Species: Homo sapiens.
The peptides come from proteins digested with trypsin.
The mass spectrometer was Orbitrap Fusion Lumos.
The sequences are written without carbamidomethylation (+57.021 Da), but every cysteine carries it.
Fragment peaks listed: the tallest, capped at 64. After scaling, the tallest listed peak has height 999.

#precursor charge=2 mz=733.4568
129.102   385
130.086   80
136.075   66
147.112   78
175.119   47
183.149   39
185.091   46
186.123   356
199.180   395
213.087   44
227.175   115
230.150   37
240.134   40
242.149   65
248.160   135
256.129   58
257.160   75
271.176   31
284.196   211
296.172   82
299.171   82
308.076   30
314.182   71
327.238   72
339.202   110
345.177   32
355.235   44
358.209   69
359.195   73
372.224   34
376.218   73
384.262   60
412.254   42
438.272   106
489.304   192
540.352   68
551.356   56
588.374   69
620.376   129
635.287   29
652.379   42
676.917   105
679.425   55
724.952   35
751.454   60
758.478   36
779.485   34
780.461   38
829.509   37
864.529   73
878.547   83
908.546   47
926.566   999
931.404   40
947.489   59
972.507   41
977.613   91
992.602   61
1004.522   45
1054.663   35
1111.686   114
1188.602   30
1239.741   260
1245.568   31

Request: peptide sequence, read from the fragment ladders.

Neutral precursor mass: 1464.899 Da, from m/z 733.4568 at charge 2+.

y ladder as read from the C-terminus, with water plus a proton (19.018) as the base:
y1 147.112: +128.094 = K
y2 248.160: +101.048 = T
y3 376.218: +128.058 = Q
y4 489.304: +113.086 = L/I
y5 588.374: +99.070 = V
y7 758.478: +170.104 = a gap that fits A + V, or G + L/I (order open)
y8 829.509: +71.031 = A
y9 926.566: +97.057 = P
y10 1054.663: +128.097 = K
y11 1111.686: +57.023 = G
y ion 1239.741: +128.055 = a gap that fits Q, or A + G (order open)
From the end of the y ladder to the whole peptide (MH+): 226.17 = a mass that would fit L/I + L/I

Stepping through the b ions from the N-terminus, beginning from a proton (1.007):
b2 227.175: +226.168 = a mass that would fit L/I + L/I
b3 284.196: +57.021 = G
b4 355.235: +71.039 = A
b5 412.254: +57.019 = G
b6 540.352: +128.098 = K
b ion 779.485: +239.133 = a gap of unknown composition
b ion 878.547: +99.062 = V
b ion 977.613: +99.066 = V

The complement of y 758.478 lies 71.05 from b 779.485: A

Reading, N- to C-terminus: [gap 226.168]GAGKPAAVVLQTK (unresolved stretches are given as masses). L is written for L/I.

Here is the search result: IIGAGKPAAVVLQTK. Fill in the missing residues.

226.168: II, 226.168 by calculation
Its calculated mass is 1464.903 Da, and the precursor gives 1464.899.

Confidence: confident, 99%
Assigned peaks:
926.57,y9
199.18,a2
129.10,y1-H2O
186.12,int GK
1239.74,y13
284.20,b3
489.30,y4
248.16,y2
620.38,y13++
227.18,b2
1111.69,y11
339.20,int PAAV
438.27,int PAAVV
676.92,y14++
977.61,b11
878.55,b10
299.17,int IGAG
130.09,y1-NH3
147.11,y1
257.16,int AGK
376.22,y3
359.20,y3-NH3
327.24,a4
314.18,int GAGK
588.37,y5
358.21,y3-H2O
540.35,b6
242.15,int LQ
384.26,a5
551.36,int PAAVVL
908.55,y9-H2O
355.24,b4
412.25,b5
240.13,int PAA
230.15,y2-H2O
829.51,y8
758.48,y7
724.95,precursor-NH3++
1054.66,y10
779.49,b9